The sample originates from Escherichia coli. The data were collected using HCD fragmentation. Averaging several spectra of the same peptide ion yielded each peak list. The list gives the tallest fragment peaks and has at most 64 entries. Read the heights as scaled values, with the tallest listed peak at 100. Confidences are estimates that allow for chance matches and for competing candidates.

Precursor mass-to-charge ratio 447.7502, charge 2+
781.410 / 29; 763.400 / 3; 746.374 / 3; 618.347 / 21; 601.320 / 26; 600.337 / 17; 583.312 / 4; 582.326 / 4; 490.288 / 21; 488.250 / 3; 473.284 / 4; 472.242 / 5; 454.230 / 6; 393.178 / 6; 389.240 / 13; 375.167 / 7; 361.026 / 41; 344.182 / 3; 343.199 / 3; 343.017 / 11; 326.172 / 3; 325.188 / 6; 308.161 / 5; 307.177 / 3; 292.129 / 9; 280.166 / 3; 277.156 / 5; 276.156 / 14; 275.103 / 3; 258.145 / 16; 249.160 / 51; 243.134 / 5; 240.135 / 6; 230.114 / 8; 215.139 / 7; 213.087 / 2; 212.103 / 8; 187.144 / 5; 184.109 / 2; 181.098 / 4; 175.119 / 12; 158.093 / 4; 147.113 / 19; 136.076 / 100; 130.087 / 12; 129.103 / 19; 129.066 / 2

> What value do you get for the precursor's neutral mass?
First m/z − 1.00728, then × 2: 893.486 Da.

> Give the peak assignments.
ion	m/z
y1-H2O	129.103
y1-NH3	130.087
imm. Y	136.076
y1	147.113
int(TL-CO)	187.144
int(QT-H2O)	212.103
int(TL)	215.139
int(QT)	230.114
int(LE)	243.134
a2	249.160
y2-H2O	258.145
y2	276.156
b2	277.156
int(YQ)	292.129
int(QTL-H2O)	325.188
int(TLE-H2O)	326.172
int(QTL)	343.199
int(TLE)	344.182
int(YQT-H2O)	375.167
y3	389.240
int(YQT)	393.178
int(QTLE)	472.242
b4-H2O	488.250
y4	490.288
y5-H2O	600.337
y5	618.347
y6-H2O	763.400
y6	781.410

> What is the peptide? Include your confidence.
{"LYQTLEK": 0.99}

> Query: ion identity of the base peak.
m/z 136.076 is identified as imm. Y, representing the immonium ion of tyrosine.

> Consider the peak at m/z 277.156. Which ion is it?
m/z 277.156: b2, the first 2 residues (LY), charge 1+.

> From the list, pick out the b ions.
b2.